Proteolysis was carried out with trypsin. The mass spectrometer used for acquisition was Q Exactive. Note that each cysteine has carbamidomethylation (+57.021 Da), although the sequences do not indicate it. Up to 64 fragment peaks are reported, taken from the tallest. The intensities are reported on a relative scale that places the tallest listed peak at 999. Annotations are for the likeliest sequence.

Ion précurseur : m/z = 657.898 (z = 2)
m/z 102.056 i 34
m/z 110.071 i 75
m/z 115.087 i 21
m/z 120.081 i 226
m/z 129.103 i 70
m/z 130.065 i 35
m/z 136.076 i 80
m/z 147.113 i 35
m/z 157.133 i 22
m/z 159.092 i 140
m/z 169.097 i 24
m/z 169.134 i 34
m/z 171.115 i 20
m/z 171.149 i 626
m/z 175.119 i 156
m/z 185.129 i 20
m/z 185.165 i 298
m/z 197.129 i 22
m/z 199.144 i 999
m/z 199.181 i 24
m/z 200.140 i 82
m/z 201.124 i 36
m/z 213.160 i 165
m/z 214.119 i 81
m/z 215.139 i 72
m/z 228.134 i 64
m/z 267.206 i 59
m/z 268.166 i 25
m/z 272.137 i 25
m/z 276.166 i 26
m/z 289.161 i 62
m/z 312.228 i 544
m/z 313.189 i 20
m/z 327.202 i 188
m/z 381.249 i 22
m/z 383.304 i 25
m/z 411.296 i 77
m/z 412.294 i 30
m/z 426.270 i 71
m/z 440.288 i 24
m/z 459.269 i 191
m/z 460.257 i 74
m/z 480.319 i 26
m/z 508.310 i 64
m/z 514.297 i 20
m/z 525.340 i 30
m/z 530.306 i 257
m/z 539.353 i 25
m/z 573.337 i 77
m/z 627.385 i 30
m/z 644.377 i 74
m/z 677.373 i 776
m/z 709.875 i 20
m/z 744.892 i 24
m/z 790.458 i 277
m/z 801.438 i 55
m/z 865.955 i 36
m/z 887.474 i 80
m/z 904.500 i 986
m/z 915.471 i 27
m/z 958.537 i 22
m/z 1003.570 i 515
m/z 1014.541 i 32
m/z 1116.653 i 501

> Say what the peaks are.
175.119 y1 +R, 289.161 y2 +N, 459.269 y4 +GI, 530.306 y5 +A, 677.373 y6 +F, 790.458 y7 +I, 904.500 y8 +N, 1003.570 y9 +V, 1116.653 y10 +L, 199.144 b2 +VV, 312.228 b3 +L, 411.296 b4 +V, 525.340 b5 +N, 272.137 y2-NH3, 887.474 y8-NH3, 508.310 b5-NH3, 171.149 a2, 383.304 a4, 185.165 VL-CO internal, 200.140 NI-CO internal, 213.160 VL internal, 214.119 VN internal, 228.134 NI internal, 327.202 LVN internal, 426.270 VLVN internal, 440.288 LVNI internal, 120.081 immonium F

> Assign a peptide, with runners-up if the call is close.
#1 VVLVNIFAGINR (99%)

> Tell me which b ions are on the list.
b2, b3, b4 and b5.

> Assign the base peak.
The peak at m/z 199.144 is assigned to b2, which represents the first 2 residues (VV), charge 1+.

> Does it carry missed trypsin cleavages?
No site was missed.